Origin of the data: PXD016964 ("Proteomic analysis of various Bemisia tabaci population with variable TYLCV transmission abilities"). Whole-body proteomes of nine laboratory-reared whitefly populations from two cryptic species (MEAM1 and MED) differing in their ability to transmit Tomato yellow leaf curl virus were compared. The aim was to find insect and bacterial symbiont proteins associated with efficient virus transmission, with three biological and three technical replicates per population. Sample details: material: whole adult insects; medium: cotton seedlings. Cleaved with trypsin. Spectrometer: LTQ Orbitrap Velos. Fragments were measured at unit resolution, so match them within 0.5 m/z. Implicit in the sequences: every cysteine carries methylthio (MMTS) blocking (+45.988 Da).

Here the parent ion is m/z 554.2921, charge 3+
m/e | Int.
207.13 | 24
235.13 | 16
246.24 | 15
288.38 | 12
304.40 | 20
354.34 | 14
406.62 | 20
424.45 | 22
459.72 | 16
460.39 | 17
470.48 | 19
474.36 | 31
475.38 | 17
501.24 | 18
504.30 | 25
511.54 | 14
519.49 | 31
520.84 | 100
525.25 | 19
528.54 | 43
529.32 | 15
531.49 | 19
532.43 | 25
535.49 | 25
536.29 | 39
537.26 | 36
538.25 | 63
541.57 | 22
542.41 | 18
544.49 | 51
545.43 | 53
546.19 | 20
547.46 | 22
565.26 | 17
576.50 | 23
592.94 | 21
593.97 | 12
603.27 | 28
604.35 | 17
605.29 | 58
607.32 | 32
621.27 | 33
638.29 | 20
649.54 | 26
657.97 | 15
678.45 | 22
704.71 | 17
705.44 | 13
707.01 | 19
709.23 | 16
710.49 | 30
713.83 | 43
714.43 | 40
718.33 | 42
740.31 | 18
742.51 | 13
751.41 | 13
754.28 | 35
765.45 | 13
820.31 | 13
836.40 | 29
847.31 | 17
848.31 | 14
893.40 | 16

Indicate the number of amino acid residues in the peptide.
A total of 14 residues.

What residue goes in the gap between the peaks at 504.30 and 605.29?
The gap equals 100.99 and corresponds to threonine (T), which has a residue mass of 101.05.

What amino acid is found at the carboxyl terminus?
It is arginine (R).

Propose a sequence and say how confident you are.
SFEKEPPKLTAEER
Match confidence: very high
Lower-ranked matches: n/a

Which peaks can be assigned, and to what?
y9++ at 520.84 | y5 at 605.29 | y12++ at 713.83 | b9++ at 528.54 | y6 or b6 at 718.33 | b5 at 621.27 | b5-H2O at 603.27 | y11++ at 649.54 | y4 at 504.30 | a2 at 207.13 | b2 at 235.13

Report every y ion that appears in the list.
y4, y5, y9, y11 and y12.

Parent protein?
Bifunctional purine biosynthesis protein ATIC (BEMITA_LOCUS14135, A0A9P0APQ9), residues 512 to 525.

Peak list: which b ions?
b2, b5 and b9.

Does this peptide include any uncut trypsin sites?
2, after K4 and K8.